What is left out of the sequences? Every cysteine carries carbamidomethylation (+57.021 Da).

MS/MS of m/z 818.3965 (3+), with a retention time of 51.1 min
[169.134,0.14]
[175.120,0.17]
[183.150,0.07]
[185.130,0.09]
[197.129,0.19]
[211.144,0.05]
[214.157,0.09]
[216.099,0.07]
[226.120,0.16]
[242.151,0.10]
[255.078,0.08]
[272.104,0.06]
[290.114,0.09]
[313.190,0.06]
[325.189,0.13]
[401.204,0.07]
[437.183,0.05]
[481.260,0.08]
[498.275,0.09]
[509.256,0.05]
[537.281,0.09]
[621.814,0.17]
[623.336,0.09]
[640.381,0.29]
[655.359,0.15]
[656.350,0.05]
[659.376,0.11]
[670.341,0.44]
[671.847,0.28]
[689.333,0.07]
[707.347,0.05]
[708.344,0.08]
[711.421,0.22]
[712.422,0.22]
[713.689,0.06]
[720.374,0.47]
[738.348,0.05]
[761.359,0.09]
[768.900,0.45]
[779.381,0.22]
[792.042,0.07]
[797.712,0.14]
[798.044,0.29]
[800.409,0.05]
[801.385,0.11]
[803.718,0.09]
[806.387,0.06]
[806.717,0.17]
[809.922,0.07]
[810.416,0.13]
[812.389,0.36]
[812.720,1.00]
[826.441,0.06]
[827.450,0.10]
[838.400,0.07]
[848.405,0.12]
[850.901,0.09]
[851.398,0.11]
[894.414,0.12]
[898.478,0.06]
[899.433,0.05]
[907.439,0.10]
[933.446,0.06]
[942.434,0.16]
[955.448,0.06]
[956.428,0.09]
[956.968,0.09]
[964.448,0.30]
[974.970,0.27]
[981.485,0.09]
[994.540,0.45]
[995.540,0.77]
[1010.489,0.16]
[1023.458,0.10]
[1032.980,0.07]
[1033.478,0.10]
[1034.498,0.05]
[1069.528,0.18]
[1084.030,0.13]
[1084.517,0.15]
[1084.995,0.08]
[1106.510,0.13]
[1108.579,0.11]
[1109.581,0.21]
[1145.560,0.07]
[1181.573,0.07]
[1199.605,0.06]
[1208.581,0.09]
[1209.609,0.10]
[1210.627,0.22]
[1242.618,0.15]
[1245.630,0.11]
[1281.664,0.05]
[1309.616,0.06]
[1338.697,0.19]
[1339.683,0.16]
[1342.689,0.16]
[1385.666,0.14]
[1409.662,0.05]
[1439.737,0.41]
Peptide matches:
#1 QLFHPEQLITGKEDAANNYAR + a potassium ion in place of a proton (+37.956 Da) (site open) - 75%
#2 other - 25%
Observed mass: 2452.168 Da
Assigned peaks: 175.120 y1; 708.344 y6; 779.381 y7; 894.414 y8; 1023.458 y9; 1208.581 y11; 1309.616 y12; 964.448 y17^2; 1032.980 y18^2; 1106.510 y19^2; 242.151 b2; 623.336 b5; 955.448 y17-H2O^2; 509.256 b4-NH3; 707.347 b12-NH3^2; 956.968 b17-H2O^2; 214.157 a2; 812.389 precursor-H2O^3; 812.720 precursor-NH3^3; 1033.478 y18^2+i

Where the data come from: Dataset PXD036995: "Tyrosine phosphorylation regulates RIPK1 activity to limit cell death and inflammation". In terms of species, the sample is from Homo sapiens. The study asks how tyrosine phosphorylation of RIPK1 regulates TNF-induced cell death and inflammation. For the proteomics part, Flag-tagged human RIPK1 was overexpressed in HEK293T cells and immunoprecipitated to identify associated proteins, including candidate kinases, by LC-MS/MS of excised gel bands. Sample conditions: strain: HEK293T; material: cells; genotype: overexpression of Flag-tagged human RIPK1; treatment: anti-Flag pull-down of Flag-RIPK1; extract: anti-Flag immunoprecipitate, in-gel tryptic digest. The peptides come from proteins digested with trypsin. Precursors were fragmented using HCD; instrument: Orbitrap Fusion.